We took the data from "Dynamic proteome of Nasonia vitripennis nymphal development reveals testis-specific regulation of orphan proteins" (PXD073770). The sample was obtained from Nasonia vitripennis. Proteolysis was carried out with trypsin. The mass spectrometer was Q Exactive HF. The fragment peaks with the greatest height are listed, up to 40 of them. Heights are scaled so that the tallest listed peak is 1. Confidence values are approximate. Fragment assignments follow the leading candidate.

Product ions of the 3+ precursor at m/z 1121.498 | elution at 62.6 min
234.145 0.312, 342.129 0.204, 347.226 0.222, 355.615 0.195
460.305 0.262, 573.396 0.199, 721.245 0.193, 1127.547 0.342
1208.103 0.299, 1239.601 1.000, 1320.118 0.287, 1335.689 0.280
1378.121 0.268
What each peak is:
234.15	y2
342.13	b3-H2O
347.23	y3
460.31	y4
573.40	y5
1239.60	y25^2
1335.69	y15
Best hit: ETESC[Carbamidomethyl]DC[Carbamidomethyl]PQGFQM[Oxidation]THSLGGGTGSGMGTLIISK with an M+3 precursor
How sure: low
Not ruled out: nothing close